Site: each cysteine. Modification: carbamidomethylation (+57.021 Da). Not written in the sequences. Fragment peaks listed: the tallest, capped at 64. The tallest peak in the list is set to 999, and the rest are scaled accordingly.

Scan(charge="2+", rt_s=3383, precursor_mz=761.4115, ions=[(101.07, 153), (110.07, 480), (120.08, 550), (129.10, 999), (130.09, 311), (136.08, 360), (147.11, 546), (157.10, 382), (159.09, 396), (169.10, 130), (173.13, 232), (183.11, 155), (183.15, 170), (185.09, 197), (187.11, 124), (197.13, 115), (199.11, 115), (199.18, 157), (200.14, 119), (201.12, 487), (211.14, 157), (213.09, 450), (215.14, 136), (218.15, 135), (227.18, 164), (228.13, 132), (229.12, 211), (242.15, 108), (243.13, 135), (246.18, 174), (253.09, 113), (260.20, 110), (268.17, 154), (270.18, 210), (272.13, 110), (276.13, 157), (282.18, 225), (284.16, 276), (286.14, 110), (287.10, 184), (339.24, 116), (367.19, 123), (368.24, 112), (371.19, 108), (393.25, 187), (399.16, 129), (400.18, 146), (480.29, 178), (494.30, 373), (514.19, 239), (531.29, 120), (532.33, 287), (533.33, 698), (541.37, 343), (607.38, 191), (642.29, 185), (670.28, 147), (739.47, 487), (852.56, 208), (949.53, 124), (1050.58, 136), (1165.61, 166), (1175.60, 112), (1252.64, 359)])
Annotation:
y1 +K 147.11
y2 +V 246.18
y3 +F 393.25
y4 +T 494.30
y5 +L 607.38
y9 1050.58
y10 +D 1165.61
y11 +S 1252.64
b2 +GV 157.10
b3 +I 270.18
y1-17 130.09
a2 129.10
immonium F 120.08
Peptide: GVISDTDNLLTFVK
Certainty: 0.99
PTMs: none
Molecular formula: C68H112N16O23
Error: -0.1 ppm
Share of listed intensity explained: 31%
Measured neutral mass: 1520.808 Da
Residues the ladder does not order: G1-V2, T6-L9

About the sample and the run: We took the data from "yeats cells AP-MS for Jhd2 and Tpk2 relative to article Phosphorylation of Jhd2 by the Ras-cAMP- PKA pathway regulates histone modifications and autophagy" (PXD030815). Sample organism: Saccharomyces cerevisiae. Sample conditions: material: affinity-purified protein complexes from cell lysate; medium: YPD rich medium; time: grown to OD600 1.0; extract: anti-FLAG or IgG bead affinity purification, on-bead trypsin digest. The digestion used trypsin. Precursors were fragmented using HCD; instrument: Q Exactive HF.